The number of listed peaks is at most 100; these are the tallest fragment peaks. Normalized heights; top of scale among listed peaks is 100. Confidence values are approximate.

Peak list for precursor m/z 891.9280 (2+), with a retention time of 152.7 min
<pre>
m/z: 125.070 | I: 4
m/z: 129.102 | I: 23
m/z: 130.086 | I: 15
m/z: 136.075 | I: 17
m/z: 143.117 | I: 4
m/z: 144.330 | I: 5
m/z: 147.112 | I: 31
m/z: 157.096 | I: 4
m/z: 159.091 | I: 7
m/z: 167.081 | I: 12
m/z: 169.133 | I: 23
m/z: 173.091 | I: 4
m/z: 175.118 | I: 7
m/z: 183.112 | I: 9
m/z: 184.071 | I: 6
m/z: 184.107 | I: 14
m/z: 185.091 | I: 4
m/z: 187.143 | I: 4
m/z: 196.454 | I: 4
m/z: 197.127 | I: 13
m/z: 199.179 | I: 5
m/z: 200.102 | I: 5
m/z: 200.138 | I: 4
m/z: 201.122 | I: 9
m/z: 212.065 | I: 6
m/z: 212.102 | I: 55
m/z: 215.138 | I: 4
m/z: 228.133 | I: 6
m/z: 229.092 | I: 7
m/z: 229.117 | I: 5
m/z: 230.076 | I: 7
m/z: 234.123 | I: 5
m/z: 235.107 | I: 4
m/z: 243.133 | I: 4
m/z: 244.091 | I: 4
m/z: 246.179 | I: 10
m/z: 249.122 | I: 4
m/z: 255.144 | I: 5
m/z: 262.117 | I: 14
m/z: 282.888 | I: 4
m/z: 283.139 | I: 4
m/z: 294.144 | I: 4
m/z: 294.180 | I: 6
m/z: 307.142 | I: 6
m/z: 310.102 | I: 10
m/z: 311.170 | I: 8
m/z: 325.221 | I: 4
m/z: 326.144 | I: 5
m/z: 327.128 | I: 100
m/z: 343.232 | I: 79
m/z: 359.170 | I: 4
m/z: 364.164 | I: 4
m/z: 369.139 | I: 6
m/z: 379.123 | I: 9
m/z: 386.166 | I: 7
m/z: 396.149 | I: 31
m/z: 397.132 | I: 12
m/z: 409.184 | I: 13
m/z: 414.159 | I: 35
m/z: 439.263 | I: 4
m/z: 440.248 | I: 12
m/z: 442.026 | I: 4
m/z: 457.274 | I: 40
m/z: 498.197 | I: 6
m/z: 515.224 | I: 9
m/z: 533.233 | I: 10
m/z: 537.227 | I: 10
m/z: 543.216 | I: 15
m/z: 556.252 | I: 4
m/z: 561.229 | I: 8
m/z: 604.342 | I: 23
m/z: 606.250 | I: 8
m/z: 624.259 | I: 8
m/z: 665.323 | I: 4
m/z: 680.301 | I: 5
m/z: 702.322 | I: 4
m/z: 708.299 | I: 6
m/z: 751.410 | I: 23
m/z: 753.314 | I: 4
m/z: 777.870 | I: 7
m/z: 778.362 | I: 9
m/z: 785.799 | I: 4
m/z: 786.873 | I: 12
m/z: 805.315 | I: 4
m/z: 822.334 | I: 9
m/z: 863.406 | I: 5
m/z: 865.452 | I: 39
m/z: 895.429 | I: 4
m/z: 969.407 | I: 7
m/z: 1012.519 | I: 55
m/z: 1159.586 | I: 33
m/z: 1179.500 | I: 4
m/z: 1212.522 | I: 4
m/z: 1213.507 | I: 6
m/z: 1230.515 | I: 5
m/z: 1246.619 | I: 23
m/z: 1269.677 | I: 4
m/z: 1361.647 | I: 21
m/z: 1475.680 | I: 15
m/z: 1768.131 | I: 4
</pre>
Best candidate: [-17.0265]-QVPNDSFFNFFNPVK
Posterior probability: 0.99
Close rivals: n/a
Modifications: cyclisation to pyroglutamate on the N-terminus; Chemical formula: C86H115N19O23; Theoretical neutral mass: 1781.8413 Da; Precursor error: +0.1 ppm; Cleavages seen: 13 of 14; Source protein: Nucleosome assembly protein 1-like 4a (nap1l4a, A0A671XFZ9); Organism: Sparus aurata; Precursor neutral mass: 1781.841 Da; Order not shown by the fragments: Q1-V2
Fragment matches:
y1-H2O 129.102
y1-NH3 130.086
y1 147.112
internal VP-CO 169.133
a2 183.112
internal PN-CO 184.107
internal VP 197.127
internal PN 212.102
internal ND 230.076
internal FN-CO 234.123
internal SF 235.107
y2 246.179
internal FN 262.117
internal VPN 311.170
y3-H2O 325.221
internal PND 327.128
y3 343.232
internal FNP 359.170
internal FFN 409.184
internal PNDS 414.159
y4-H2O 439.263
y4-NH3 440.248
y4 457.274
b5 537.227
internal FFNF 556.252
internal PNDSF 561.229
y5 604.342
b6-H2O 606.250
b6 624.259
internal PNDSFF 708.299
y6 751.410
b7-H2O 753.314
y13-H2O^2 777.870
y13-NH3^2 778.362
y13^2 786.873
y7 865.452
y8 1012.519
y9 1159.586
b10 1179.500
y10 1246.619
y11 1361.647
y12 1475.680

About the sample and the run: Organism of origin: Sparus aurata. Protein digestion was performed with trypsin. Acquired on Q Exactive.